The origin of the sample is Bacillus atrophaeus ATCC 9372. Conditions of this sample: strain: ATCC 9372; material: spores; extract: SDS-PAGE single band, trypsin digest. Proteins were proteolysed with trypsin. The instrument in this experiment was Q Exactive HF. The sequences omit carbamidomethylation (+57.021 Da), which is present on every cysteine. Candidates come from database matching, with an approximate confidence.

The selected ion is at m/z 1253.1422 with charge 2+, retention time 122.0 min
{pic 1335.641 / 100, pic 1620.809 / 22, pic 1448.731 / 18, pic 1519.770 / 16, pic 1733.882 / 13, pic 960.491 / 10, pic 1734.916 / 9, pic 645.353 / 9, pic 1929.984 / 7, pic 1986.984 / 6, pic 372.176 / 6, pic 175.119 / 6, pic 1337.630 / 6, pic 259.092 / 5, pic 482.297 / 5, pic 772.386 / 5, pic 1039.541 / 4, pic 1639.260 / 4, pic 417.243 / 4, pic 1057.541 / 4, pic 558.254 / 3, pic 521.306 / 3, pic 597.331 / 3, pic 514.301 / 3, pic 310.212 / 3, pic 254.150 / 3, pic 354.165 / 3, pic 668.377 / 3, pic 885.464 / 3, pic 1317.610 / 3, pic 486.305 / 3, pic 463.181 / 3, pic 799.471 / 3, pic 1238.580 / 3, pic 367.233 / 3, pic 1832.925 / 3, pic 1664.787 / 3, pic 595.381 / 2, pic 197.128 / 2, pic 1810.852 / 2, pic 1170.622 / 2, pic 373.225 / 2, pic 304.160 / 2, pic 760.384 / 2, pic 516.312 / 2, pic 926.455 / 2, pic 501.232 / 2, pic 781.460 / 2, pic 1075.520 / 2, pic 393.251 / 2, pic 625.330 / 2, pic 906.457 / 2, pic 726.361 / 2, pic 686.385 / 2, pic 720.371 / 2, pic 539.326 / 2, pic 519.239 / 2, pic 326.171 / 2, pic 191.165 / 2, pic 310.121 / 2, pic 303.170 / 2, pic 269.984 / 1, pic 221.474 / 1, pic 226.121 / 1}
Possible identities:
1. EEIFGPVLTAIPYDTVDEVIER, almost certain
Molecular formula: C114H177N25O38 | Theoretical neutral mass: 2504.2686 Da | Intensity explained: 77% | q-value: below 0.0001 | Protein match: Aldehyde dehydrogenase (BATR1942_08325, A0ABM5LXD2) | Measured neutral mass: 2504.270 Da
Ion assignments:
175.119  y1
304.160  y2
417.243  y3
516.312  y4
645.353  y5
760.384  y6
960.491  y8
1075.520  y9
1238.580  y10
1335.641  y11
1448.731  y12
1519.770  y13
1620.809  y14
1733.882  y15
1929.984  y17
259.092  b2
372.176  b3
519.239  b4
772.386  b7
885.464  b8
1057.541  b10
1170.622  b11
1317.610  y11-H2O
354.165  b3-H2O
501.232  b4-H2O
558.254  b5-H2O
1039.541  b10-H2O
197.128  internal PV
254.150  internal GPV
310.212  internal PVL
367.233  internal GPVL
482.297  internal PVLTA
595.381  internal PVLTAI